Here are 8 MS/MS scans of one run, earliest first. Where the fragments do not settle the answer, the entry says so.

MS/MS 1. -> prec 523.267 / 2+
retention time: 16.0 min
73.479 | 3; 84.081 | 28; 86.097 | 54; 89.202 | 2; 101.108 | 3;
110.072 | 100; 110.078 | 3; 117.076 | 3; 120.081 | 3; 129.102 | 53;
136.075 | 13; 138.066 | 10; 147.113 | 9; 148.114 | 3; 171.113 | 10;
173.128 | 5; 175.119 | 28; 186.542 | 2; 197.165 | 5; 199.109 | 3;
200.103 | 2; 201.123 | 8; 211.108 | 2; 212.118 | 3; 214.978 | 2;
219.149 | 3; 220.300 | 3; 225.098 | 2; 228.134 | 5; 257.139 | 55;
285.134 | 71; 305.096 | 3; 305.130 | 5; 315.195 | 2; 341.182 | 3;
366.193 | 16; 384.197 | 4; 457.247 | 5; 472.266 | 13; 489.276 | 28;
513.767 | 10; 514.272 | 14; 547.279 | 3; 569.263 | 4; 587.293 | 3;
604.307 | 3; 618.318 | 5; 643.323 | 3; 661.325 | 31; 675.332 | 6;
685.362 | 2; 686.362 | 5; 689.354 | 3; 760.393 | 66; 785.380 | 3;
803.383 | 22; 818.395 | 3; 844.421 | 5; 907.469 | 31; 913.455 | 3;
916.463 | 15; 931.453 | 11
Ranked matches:
1) HFVDENKR picked at isotope +1, 0.95
Measured neutral mass: 1044.519 Da (M+1 peak)
Fragment assignments:
- Imm-K-NH3, 84.08
- Imm-K, 101.11
- Imm-H, 110.07
- Imm-F, 120.08
- y1, 175.12
- a2, 257.14
- b2, 285.13
- b3-H2O, 366.19
- y5, 661.33
- y6, 760.39
- y7, 907.47

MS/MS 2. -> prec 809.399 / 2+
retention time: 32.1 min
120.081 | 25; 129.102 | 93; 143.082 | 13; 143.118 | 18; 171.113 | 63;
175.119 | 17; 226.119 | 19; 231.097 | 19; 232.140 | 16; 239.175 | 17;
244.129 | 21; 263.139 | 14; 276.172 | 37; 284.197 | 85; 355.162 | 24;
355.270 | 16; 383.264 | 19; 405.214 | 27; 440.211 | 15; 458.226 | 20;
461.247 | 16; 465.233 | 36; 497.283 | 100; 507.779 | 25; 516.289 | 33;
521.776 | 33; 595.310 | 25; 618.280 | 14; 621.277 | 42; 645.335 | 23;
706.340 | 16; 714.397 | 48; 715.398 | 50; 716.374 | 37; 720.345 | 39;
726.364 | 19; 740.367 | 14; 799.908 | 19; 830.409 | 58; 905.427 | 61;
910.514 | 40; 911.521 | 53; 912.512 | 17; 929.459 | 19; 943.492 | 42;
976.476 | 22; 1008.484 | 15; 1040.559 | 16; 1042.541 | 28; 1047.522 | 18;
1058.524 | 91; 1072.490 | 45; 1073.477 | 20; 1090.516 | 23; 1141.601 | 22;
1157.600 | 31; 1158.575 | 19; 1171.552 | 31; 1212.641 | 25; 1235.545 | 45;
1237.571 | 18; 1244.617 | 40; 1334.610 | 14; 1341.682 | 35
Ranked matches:
1) AATESVDLNAEGNLGR picked at isotope +1, 0.99
Measured neutral mass: 1616.783 Da (M+1 peak)
Fragment assignments:
- b2, 143.08
- y1, 175.12
- b3-H2O, 226.12
- y2, 232.14
- b3, 244.13
- b4-H2O, 355.16
- y5, 516.29
- y6, 645.34
- y7, 716.37
- y8, 830.41
- y9, 943.49
- y10, 1058.52
- y11, 1157.60
- y12, 1244.62

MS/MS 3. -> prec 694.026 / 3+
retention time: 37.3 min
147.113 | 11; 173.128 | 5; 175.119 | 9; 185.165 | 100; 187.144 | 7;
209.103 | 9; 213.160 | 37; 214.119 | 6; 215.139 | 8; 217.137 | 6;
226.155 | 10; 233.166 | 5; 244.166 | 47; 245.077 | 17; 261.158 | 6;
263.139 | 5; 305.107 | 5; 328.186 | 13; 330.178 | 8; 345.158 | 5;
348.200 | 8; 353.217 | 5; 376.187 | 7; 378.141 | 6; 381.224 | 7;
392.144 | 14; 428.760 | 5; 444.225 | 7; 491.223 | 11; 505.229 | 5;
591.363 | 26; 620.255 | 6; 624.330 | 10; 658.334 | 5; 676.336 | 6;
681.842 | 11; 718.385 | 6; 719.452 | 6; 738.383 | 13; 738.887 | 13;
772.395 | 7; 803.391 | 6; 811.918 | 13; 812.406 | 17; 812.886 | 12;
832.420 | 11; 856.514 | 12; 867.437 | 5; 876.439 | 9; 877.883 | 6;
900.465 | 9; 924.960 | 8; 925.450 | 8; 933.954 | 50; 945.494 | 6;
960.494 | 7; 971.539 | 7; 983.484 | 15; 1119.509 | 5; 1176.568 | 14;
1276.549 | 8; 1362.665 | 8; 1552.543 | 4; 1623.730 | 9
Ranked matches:
1) IVDEFLDFEDHKPIHPK picked at isotope +1, 0.99
Measured neutral mass: 2079.056 Da (M+1 peak)
Fragment assignments:
- y1, 147.11
- a2, 185.17
- b2, 213.16
- y2-H2O, 226.16
- internal-FL-CO, 233.17
- y2, 244.17
- internal-DE, 245.08
- internal-FL, 261.16
- b3, 328.19
- internal-PIH, 348.20
- internal-FLD, 376.19
- y3, 381.22
- internal-DEF, 392.14
- y7++, 428.76
- internal-DEFL, 505.23
- y5, 591.36
- y10++, 624.33
- y11++, 681.84
- y6, 719.45
- y12++, 738.38
- y12++ iso1, 738.89
- y13++, 811.92
- y7, 856.51
- y14-H2O++, 867.44
- y14++, 876.44
- y15-NH3++, 925.45
- y15++, 933.95
- y8, 971.54
- y16++, 983.48
- y11, 1362.67

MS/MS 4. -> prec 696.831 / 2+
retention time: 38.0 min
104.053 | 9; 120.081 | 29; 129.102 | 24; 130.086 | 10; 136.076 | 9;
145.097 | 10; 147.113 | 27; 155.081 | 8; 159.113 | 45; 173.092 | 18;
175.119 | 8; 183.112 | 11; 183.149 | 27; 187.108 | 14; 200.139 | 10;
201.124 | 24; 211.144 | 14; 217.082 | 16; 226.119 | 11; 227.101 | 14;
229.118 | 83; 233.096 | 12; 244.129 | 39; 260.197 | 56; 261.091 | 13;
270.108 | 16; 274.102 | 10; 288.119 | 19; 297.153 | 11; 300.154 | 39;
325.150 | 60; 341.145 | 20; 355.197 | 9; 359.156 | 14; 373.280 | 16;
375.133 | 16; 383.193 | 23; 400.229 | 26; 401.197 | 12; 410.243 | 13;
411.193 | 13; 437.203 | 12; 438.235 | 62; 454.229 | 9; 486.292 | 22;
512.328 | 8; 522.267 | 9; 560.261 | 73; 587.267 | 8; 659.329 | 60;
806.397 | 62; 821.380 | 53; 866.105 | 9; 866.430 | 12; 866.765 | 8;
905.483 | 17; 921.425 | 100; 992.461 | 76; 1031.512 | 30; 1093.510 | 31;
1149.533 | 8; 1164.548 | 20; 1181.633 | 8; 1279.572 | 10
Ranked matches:
1) LDATADFVC(+57.02)RPQ, 0.99
Measured neutral mass: 1391.647 Da
Termini: one end was not made by the enzyme
Fragment assignments:
- Imm-F, 120.08
- internal-AT-CO, 145.10
- internal-AT-H2O, 155.08
- internal-AT, 173.09
- a2, 201.12
- y2-H2O, 226.12
- y2-NH3, 227.10
- b2, 229.12
- y2, 244.13
- internal-DAT-H2O, 270.11
- internal-DAT, 288.12
- b3, 300.15
- internal-DATA, 359.16
- b4-H2O, 383.19
- y3, 400.23
- b5-H2O, 454.23
- y4, 560.26
- b6, 587.27
- y5, 659.33
- y6, 806.40
- y7, 921.43
- y8, 992.46
- y9, 1093.51
- b10, 1149.53
- y10, 1164.55
- y11, 1279.57

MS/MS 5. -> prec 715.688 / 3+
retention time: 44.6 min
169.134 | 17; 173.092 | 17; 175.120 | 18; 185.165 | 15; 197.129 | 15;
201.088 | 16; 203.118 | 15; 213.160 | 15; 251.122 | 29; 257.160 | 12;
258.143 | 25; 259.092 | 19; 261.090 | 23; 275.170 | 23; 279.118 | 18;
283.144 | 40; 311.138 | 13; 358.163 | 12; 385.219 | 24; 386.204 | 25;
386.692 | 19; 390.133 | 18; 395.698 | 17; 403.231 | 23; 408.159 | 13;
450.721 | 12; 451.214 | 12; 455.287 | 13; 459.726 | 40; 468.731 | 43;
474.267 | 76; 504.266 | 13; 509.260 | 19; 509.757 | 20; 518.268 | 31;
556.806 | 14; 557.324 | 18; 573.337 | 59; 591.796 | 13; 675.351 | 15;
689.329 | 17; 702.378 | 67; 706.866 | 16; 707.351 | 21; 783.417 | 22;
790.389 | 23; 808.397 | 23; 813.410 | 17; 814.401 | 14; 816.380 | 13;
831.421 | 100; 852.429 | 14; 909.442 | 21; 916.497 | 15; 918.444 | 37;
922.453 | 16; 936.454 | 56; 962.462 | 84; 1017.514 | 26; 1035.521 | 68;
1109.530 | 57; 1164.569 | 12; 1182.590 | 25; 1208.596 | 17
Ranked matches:
1) EAIQHQTQVFMEEVAQQK picked at isotope +1, 0.99
Measured neutral mass: 2144.042 Da (M+1 peak)
Fragment assignments:
- a2, 173.09
- b2, 201.09
- internal-FM-CO, 251.12
- y2-H2O, 257.16
- y2-NH3, 258.14
- internal-EE, 259.09
- internal-ME, 261.09
- y2, 275.17
- internal-FM, 279.12
- internal-EEV, 358.16
- y3-H2O, 385.22
- y3-NH3, 386.20
- internal-MEE, 390.13
- b7-H2O++, 395.70
- y3, 403.23
- internal-FME, 408.16
- b8-H2O++, 459.73
- b8++, 468.73
- y4, 474.27
- b9-H2O++, 509.26
- b9-NH3++, 509.76
- b9++, 518.27
- y5, 573.34
- b10++, 591.80
- y6, 702.38
- b6, 707.35
- b7-H2O, 790.39
- b7, 808.40
- y7-H2O, 813.41
- y7-NH3, 814.40
- y7, 831.42
- b8-H2O, 918.44
- b8, 936.45
- y8, 962.46
- b9-H2O, 1017.51
- b9, 1035.52
- y9, 1109.53
- b10-H2O, 1164.57
- b10, 1182.59
- y10, 1208.60

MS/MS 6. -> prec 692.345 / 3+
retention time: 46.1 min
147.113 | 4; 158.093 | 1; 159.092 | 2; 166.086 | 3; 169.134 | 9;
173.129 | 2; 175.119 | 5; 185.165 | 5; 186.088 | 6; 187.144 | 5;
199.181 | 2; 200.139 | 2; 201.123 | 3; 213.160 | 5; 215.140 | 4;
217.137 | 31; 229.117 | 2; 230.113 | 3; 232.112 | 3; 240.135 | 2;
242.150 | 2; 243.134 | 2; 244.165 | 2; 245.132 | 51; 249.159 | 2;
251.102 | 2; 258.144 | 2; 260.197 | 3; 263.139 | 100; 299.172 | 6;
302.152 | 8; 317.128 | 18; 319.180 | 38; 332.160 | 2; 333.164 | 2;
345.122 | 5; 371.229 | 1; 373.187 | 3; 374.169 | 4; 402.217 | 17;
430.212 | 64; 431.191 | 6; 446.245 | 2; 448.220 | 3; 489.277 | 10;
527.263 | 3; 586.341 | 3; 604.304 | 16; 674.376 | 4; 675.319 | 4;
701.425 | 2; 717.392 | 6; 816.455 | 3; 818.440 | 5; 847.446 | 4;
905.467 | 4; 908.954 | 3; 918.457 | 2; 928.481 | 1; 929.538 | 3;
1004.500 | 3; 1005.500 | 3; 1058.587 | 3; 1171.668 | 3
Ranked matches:
1) EKLQ(+0.98)VFGSDYSTLDGTGVR picked at isotope +2, 0.80
2) EKLQVFGSDYSTLDGTGVR picked at isotope +3, 0.10
A deamidated peptide is hard to tell from a heavier isotope of the unmodified one.
Measured neutral mass: 2074.013 Da (M+2 peak)
Fragment assignments under the best match:
- y1-NH3, 158.09
- y1, 175.12
- b2-H2O, 240.14
- b2, 258.14
- b3, 371.23
- b7++, 402.22
- y5, 489.28
- y6, 604.30
- y7, 717.39
- y8, 818.44
- y9, 905.47
- b9, 1005.50

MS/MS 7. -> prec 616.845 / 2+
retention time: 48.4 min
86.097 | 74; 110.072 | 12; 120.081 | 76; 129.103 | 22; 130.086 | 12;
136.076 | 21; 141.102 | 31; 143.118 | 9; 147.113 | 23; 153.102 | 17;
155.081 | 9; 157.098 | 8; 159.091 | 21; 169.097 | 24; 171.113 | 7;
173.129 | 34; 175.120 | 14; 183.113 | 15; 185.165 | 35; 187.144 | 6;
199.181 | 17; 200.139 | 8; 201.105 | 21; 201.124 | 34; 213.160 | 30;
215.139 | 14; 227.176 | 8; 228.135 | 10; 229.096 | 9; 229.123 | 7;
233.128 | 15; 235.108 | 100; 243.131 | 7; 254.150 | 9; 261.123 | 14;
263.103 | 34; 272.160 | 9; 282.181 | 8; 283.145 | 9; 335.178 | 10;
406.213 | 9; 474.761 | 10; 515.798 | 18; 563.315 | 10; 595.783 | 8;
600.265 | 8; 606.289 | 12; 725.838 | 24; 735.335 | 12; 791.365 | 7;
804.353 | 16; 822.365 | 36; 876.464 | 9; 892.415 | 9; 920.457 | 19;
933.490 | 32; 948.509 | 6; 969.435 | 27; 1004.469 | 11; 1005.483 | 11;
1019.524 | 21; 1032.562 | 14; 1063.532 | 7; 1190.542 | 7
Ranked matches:
1) LVVGNWSLTSR picked at isotope +1, 0.65
2) other, 0.35
Measured neutral mass: 1231.675 Da (M+1 peak)
Fragment assignments:
- Imm-L/I, 86.10
- Imm-W, 159.09
- y1, 175.12
- a2, 185.17
- b2, 213.16
- y5, 563.32
- y8, 920.46
- y9, 1019.52

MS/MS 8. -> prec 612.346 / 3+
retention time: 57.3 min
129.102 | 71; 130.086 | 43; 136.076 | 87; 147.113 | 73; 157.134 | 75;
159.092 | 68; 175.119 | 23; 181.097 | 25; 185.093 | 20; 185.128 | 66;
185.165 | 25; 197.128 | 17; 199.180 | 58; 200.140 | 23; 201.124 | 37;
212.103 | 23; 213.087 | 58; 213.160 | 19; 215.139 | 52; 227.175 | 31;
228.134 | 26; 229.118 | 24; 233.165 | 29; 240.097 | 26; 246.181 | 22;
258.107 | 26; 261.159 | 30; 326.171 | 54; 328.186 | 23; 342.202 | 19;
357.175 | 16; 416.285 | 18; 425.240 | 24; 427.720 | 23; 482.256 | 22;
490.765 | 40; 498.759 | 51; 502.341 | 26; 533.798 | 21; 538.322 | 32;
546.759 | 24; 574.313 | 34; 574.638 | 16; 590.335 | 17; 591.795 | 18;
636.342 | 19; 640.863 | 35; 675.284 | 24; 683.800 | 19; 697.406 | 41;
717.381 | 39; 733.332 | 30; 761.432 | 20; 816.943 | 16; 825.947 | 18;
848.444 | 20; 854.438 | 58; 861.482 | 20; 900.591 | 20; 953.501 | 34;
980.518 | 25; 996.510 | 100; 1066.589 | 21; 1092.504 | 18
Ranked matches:
1) LAE(+14.02)QVTLLVHGEDGLVK, 0.80
2) other, 0.20
Measured neutral mass: 1834.016 Da
Fragment assignments:
- y1-H2O, 129.10
- y1-NH3, 130.09
- y1, 147.11
- a2, 157.13
- b2, 185.13
- y2, 246.18
- b3, 328.19
- y4, 416.29
- y8++, 427.72
- y10++, 533.80
- y11++, 590.34
- y12++, 640.86
- y7, 717.38
- y15-H2O++, 816.94
- y15++, 825.95
- y8, 854.44
- y16++, 861.48
- y9, 953.50
- y10, 1066.59

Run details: The sample analysed here came from Psylliodes chrysocephalus. Experimental condition: material: whole body, adult females (pool of 4). Digestion protease: trypsin. Instrument and fragmentation method: Q Exactive, HCD.